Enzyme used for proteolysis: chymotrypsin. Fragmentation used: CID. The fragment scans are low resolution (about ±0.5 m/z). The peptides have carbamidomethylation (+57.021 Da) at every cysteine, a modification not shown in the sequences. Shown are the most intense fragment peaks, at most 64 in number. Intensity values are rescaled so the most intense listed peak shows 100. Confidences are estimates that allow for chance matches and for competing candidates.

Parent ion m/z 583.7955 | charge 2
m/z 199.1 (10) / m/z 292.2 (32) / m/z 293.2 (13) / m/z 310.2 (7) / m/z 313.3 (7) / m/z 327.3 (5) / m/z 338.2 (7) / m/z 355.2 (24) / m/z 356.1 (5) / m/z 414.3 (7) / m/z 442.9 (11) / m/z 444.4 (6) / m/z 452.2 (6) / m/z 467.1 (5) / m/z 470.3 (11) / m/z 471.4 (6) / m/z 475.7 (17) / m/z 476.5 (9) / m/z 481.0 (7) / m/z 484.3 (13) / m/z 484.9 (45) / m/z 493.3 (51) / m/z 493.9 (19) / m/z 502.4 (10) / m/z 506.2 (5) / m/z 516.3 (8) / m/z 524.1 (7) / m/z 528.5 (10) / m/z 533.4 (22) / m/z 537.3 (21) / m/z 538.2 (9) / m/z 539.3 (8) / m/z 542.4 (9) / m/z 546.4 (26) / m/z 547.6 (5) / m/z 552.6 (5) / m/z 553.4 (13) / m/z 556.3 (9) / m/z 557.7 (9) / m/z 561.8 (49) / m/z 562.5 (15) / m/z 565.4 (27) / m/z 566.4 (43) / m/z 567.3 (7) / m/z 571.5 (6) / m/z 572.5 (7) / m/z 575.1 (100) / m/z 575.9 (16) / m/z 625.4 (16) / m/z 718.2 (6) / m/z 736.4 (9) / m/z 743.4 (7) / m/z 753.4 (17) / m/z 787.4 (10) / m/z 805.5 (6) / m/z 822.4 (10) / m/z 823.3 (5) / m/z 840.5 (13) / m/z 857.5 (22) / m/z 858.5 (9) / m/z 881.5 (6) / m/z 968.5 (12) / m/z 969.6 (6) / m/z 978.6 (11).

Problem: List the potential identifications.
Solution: TPSKQSNNKY [98%]

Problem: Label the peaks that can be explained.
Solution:
199.1  b2
292.2  y2-H2O
310.2  y2
313.3  y5++
414.3  b4
484.9  y8++
493.3  b9++
533.4  y9++
542.4  b5
575.1  parent-H2O++
625.4  y5
736.4  y6-NH3
743.4  b7
753.4  y6
840.5  b8-NH3
857.5  b8
858.5  b8 13C
881.5  y7
968.5  y8
969.6  y8 13C